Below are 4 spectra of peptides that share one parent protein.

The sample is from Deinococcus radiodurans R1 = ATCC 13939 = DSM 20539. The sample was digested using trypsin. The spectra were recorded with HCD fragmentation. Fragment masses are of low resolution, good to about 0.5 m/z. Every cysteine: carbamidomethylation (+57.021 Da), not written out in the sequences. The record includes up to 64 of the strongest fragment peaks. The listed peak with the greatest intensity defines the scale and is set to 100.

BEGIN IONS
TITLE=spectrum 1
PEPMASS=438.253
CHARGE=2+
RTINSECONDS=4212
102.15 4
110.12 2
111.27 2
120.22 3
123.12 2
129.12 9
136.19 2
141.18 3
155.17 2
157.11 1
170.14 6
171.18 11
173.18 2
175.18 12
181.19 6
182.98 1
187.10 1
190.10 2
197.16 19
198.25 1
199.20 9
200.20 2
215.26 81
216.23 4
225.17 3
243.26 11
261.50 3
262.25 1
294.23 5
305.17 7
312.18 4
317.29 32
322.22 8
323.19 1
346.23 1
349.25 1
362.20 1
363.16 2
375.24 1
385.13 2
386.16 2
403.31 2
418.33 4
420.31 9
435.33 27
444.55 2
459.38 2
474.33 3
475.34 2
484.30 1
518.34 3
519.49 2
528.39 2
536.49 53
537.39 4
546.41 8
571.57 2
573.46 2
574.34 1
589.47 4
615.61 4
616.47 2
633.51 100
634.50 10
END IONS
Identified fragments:
175.18 y1 +R
435.33 y3 +LF
536.49 y4 +T
633.51 y5 +P
317.29 y5²⁺
243.26 b2 +EI
305.17 y2-NH3
418.33 y3-NH3
518.34 y4-H2O
225.17 b2-H2O
102.15 a1
215.26 a2
312.18 a3
322.22 y2 or b3-H2O
120.22 Imm-F
537.39 y4 13C
634.50 y5 13C
Proposed sequence: EIPTLFR (confidence 98%)

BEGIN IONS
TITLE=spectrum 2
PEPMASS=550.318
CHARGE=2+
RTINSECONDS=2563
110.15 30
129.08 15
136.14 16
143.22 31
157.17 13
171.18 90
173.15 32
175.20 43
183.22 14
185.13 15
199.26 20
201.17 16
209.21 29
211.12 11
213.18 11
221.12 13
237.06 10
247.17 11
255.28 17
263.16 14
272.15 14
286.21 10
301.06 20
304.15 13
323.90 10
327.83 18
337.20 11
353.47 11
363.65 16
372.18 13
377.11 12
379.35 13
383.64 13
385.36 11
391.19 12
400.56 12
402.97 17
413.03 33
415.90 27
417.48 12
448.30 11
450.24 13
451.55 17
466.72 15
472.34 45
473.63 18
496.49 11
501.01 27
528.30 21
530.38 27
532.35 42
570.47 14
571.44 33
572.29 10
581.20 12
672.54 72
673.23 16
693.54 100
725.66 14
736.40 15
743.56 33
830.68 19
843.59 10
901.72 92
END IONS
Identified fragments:
175.20 y1 +R
304.15 y2 +E
417.48 y3 +I
530.38 y4 +L
693.54 y5 +Y
830.68 y6 +H
415.90 y6²⁺
901.72 y7 +A
451.55 y7²⁺
501.01 y8²⁺ +V
199.26 b2 +VV
570.47 b5 +AHY
171.18 a2
110.15 Imm-H
136.14 Imm-Y
Proposed sequence: VVAHYLIER (confidence 99%)

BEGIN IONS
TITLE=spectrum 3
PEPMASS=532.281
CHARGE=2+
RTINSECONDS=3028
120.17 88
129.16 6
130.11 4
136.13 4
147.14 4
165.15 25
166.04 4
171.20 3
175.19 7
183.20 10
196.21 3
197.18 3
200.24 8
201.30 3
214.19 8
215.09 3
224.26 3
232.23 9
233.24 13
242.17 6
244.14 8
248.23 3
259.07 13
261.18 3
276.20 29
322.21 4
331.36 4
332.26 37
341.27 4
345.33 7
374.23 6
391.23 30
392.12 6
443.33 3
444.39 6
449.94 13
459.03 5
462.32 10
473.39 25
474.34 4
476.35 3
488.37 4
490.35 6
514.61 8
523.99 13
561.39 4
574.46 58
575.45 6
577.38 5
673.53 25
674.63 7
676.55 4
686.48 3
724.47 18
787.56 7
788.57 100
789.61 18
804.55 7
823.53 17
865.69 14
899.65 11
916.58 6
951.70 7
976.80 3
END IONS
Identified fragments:
175.19 y1 +R
232.23 y2 +G
345.33 y3 +I
473.39 y5 +GA
574.46 y6 +T
673.53 y7 +V
788.57 y8 +D
916.58 y9 +Q
459.03 y9²⁺
276.20 b2 +FQ
391.23 b3 +D
490.35 b4 +V
214.19 y2-H2O
899.65 y9-NH3
449.94 y9-H2O²⁺
259.07 b2-NH3
374.23 b3-NH3
248.23 a2
462.32 a4
804.55 a8
392.12 b3 13C
474.34 y5 13C
575.45 y6 13C
674.63 y7 13C
789.61 y8 13C
Proposed sequence: FQDVTGAIGR (confidence 99%)

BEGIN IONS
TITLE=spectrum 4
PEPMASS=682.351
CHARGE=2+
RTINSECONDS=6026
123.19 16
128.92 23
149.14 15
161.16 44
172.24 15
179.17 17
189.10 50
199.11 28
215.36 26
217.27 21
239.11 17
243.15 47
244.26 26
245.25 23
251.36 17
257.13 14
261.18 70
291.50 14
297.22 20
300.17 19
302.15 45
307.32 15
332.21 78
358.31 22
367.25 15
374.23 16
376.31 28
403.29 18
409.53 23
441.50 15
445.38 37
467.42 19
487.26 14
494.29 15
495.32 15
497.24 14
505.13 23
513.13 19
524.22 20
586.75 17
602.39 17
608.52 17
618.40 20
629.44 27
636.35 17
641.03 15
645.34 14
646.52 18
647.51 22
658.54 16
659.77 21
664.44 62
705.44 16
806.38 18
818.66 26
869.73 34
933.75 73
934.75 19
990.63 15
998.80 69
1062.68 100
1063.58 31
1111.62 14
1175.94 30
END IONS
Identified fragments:
261.18 y2 +NK
332.21 y3 +A
445.38 y4 +L
705.44 y6 +M[+15.9949]L
818.66 y7 +L
933.75 y8 +D
467.42 y8²⁺
1062.68 y9 +E
1175.94 y10 +I
189.10 b2 +GM
302.15 b3 +I
806.38 b7
243.15 y2-H2O
161.16 a2
403.29 a4
934.75 y8 13C
1063.58 y9 13C
Proposed sequence: GMIEDLM[+15.9949]LLANK (confidence 99%)

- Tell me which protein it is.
  Ribonuclease R (rnr, Q9RXG0).

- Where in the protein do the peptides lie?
  GMIEDLMLLANK (451-462), VVAHYLIER (463-471), EIPTLFR (472-478), FQDVTGAIGR (488-497).

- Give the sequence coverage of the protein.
  38 of the 760 residues, or 5%.